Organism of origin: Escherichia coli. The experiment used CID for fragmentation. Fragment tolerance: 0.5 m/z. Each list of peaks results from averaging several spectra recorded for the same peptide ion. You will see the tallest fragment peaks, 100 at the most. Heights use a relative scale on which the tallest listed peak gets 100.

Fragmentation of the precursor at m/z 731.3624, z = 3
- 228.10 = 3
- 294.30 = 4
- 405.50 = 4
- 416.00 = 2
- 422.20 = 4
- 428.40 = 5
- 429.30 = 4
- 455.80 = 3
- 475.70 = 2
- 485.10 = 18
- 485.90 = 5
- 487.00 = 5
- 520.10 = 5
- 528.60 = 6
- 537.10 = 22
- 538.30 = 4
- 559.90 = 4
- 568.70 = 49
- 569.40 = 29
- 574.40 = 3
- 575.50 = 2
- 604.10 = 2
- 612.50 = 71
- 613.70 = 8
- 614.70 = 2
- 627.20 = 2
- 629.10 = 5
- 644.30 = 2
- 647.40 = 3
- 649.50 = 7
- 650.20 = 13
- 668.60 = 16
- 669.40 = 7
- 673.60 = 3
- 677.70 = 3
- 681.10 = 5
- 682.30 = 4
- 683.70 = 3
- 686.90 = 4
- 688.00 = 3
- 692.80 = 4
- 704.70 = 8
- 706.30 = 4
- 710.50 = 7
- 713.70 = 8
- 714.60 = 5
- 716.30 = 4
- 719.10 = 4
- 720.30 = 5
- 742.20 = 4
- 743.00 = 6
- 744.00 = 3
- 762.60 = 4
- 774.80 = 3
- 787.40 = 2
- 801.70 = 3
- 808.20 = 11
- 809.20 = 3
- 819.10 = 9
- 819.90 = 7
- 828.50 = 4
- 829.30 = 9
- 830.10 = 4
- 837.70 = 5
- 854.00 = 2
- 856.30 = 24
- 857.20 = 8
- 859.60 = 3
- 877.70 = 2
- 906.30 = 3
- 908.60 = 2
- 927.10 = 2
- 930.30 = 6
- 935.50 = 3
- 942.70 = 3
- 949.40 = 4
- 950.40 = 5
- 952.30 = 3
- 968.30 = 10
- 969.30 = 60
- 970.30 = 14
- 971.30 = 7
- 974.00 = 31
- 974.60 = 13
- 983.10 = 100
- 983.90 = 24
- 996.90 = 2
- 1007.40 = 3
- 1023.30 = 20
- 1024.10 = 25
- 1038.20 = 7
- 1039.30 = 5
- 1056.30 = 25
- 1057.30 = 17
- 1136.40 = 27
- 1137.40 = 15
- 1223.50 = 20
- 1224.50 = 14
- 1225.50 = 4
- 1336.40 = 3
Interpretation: VQPGDM[Oxidation]VLLSPAC[Carbamidomethyl]ASLDQFK
Conf.: secure
Modifications: oxidation on M6 and carbamidomethylation on C13; Calculated mass: 2191.0653 Da; Matched intensity: 60%; Cleavages seen: 11 of 19; Protein: UDP-N-acetylmuramoylalanine--D-glutamate ligase (murD, P14900); Position in protein: 402-421
Ion assignments:
m/z 228.10: b2
m/z 422.20: y3
m/z 485.10: b9++ or y8++
m/z 528.60: b10++
m/z 537.10: y4
m/z 568.70: y10++
m/z 612.50: y11++ or b12++
m/z 650.20: y5
m/z 668.60: y12++
m/z 774.80: y14++
m/z 808.20: y7
m/z 809.20: y7 isotope
m/z 856.30: b8
m/z 857.20: b8 isotope
m/z 952.30: b9-NH3
m/z 968.30: y8
m/z 969.30: b9
m/z 970.30: b9 isotope
m/z 974.00: y18-H2O++
m/z 983.10: y18++
m/z 1023.30: b19++
m/z 1056.30: b10
m/z 1057.30: b10 isotope
m/z 1136.40: y10
m/z 1137.40: y10 isotope
m/z 1223.50: y11